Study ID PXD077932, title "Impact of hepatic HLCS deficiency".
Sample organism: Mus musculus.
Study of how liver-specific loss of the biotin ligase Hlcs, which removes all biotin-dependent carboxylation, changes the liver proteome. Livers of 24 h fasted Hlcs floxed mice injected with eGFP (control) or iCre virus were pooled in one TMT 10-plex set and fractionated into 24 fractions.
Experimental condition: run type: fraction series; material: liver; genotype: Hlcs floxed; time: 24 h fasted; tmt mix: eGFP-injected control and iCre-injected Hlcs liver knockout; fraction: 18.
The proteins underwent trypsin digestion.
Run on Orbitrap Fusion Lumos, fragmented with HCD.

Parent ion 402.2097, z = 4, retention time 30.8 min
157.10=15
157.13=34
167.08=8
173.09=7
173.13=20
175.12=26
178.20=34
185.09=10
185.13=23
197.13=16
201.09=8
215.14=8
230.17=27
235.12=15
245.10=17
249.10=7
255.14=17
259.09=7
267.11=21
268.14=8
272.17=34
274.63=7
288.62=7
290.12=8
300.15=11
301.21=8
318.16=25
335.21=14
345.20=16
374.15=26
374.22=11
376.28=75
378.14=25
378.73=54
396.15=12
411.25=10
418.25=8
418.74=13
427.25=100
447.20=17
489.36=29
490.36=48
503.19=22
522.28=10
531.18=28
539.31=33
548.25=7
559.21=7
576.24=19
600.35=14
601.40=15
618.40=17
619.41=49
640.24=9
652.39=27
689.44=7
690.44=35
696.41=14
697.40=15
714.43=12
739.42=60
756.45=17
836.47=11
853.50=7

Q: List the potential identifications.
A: M(+15.99)PHEELPSLQRPR
Probability correct: 0.90
Runners-up: MPH(+15.99)EELPSLQRPR (prob. 0.05)
Positional isomers that this scan does not fully resolve.

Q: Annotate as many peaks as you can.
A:
y1 175.12
y2-NH3 255.14
y2 272.17
b3-CH4SO 318.16
y5^2 335.21
int HEE-H2O 378.14
y6^2 378.73
int HEE 396.15
y3-NH3 411.25
y7-H2O^2 418.25
y7-NH3^2 418.74
y7^2 427.25
b4-CH4SO 447.20
y4-NH3 539.31
b5-CH4SO 576.24
b5 640.24
y5-NH3 652.39
y6-NH3 739.42
y6 756.45
y7-NH3 836.47
y7 853.50

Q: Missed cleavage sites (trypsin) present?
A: Count: 0.

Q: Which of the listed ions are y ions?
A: y1, y2, y5, y6 and y7.

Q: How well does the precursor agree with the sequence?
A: m/z (calc) = 402.2096; error = +0.2 ppm.

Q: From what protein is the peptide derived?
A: Ras GTPase-activating-like protein IQGAP2 (Iqgap2, Q3UQ44), residues 1 to 13.